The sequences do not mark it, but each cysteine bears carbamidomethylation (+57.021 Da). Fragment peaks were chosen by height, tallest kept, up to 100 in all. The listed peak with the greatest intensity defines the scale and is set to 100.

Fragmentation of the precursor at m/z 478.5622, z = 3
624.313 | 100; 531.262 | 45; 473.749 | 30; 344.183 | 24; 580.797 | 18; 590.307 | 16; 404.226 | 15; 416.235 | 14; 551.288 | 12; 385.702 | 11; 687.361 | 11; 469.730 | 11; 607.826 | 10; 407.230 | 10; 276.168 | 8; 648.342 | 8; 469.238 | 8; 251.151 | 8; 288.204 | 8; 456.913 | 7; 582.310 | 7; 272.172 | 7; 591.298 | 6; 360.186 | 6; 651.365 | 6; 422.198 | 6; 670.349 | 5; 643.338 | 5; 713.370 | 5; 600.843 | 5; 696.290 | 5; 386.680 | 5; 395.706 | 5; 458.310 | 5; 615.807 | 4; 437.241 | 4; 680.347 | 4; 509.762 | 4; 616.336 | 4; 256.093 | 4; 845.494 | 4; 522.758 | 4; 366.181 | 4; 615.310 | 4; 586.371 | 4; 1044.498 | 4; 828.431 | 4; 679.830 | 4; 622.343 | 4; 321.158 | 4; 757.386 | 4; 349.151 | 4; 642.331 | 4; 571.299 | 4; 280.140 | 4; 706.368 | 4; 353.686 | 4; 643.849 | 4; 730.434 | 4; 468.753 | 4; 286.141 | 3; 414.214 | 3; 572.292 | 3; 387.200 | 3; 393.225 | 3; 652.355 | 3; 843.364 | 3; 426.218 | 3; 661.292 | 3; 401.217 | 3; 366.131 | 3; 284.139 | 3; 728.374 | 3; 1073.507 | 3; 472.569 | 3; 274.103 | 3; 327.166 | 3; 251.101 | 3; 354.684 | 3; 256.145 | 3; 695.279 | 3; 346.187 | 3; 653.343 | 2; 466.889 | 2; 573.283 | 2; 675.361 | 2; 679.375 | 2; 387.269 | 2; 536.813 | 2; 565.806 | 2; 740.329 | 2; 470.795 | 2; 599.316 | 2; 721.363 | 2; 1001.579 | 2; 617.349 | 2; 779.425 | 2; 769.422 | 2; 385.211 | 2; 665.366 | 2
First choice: GESVDDRCNLLR
Chance of being right: 90%
Modifications: only the fixed ones
Precursor error: -5.6 ppm
Explained intensity: 37%
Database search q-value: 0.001
Protein: Biotin synthase (bioB, Q1DCV9)
Location: 223-234
Species: Myxococcus xanthus
Stretches of unproven order: G1-E2, C8-L10, L11-R12
Annotated peaks:
* 256.093 = b(3)-H2O
* 274.103 = b(3)
* 288.204 = y(2)
* 416.235 = y(6)++
* 473.749 = y(7)++
* 531.262 = y(8)++
* 580.797 = y(9)++
* 615.310 = y(10)-H2O++
* 615.807 = y(10)-H2O++ 13C
* 624.313 = y(10)++
* 675.361 = y(5)
* 679.830 = y(11)-H2O++
* 1044.498 = y(8)-NH3

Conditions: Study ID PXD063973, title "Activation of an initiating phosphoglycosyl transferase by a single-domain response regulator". The origin of the sample is Myxococcus xanthus DK 1622. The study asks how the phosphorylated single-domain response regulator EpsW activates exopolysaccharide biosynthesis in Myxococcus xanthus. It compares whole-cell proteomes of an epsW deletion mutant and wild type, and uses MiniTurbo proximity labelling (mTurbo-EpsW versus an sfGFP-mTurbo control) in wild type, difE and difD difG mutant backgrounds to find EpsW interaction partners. The proteins underwent trypsin digestion. Which instrument and fragmentation? Orbitrap Exploris 480 and HCD.